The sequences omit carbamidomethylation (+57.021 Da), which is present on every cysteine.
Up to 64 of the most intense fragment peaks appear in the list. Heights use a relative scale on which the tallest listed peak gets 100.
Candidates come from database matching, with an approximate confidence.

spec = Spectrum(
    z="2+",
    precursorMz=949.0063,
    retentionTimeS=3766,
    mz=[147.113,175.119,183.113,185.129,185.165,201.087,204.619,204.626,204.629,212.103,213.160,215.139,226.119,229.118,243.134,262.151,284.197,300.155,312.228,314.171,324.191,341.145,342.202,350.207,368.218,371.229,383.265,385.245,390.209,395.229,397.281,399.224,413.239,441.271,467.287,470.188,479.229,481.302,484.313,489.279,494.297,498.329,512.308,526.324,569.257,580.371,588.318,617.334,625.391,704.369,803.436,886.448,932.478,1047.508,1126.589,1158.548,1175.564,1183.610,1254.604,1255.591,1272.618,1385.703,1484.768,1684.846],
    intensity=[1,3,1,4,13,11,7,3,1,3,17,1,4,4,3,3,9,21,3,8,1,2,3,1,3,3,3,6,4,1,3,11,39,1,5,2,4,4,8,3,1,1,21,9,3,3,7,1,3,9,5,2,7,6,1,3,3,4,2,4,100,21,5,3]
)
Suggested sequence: VIAEVLPQDEVSQVQSR [99%]
Formula: C81H137N23O29 | Explained intensity: 80%
Fragment annotation:
m/z 175.119: y1
m/z 185.129: int. IA
m/z 185.165: a2
m/z 201.087: int. AE
m/z 213.160: b2
m/z 226.119: int. PQ
m/z 229.118: int. EV
m/z 262.151: y2
m/z 284.197: b3
m/z 300.155: int. AEV
m/z 314.171: int. IAE
m/z 324.191: int. EVL-H2O
m/z 341.145: int. PQD
m/z 342.202: int. EVL
m/z 385.245: a4
m/z 390.209: y3
m/z 395.229: b4-H2O
m/z 413.239: b4
m/z 470.188: int. PQDE
m/z 484.313: a5
m/z 489.279: y4
m/z 494.297: b5-H2O
m/z 512.308: b5
m/z 569.257: int. PQDEV
m/z 617.334: y5
m/z 625.391: b6
m/z 704.369: y6
m/z 803.436: y7
m/z 932.478: y8
m/z 1047.508: y9
m/z 1158.548: y10-NH3
m/z 1175.564: y10
m/z 1254.604: y11-H2O
m/z 1255.591: y11-NH3
m/z 1272.618: y11
m/z 1385.703: y12
m/z 1484.768: y13
m/z 1684.846: y15

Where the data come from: Proteolysis: trypsin. Note that the instrument was Q Exactive.